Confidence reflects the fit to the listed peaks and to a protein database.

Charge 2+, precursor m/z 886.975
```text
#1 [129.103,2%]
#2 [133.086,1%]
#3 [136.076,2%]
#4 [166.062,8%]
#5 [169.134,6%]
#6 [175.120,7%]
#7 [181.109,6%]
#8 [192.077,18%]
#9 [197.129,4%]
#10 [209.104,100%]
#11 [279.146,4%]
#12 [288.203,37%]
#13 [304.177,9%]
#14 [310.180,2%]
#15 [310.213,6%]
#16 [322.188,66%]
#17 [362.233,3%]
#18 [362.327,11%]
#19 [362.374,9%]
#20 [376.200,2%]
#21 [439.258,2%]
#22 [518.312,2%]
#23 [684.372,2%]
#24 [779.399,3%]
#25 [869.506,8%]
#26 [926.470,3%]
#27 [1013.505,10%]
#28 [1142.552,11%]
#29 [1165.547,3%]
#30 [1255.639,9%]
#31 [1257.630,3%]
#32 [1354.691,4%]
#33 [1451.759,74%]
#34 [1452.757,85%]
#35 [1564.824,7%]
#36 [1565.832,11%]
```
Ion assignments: y1 +R 175.120; y2 +L 288.203; y7 779.399; y8 +F 926.470; y9 +S 1013.505; y10 +E 1142.552; y11 +L 1255.639; y12 +V 1354.691; y13 +P 1451.759; y14 +L 1564.824; b2 +AH 209.104; b3 +L 322.188; b5 +PV 518.312; b3-18 304.177; a2 181.109; int. PV-28 169.134; int. PV 197.129; int. LPV 310.213; int. PVLE 439.258; y13 iso1 1452.757; y14 iso1 1565.832
Best match: AHLPVLESFGFTADLR (secure)
Modifications: none
Theoretical neutral mass: 1771.9257 Da
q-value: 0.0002
Source protein: Elongation factor 2 (efbA, P15112)
Taxon: Dictyostelium discoideum
Order not shown by the fragments: A1-H2, G10-D14

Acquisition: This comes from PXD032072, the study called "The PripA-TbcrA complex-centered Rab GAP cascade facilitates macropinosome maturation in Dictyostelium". Sample: Dictyostelium discoideum. Digest: trypsin. Fragmentation by HCD; spectra measured on Q Exactive.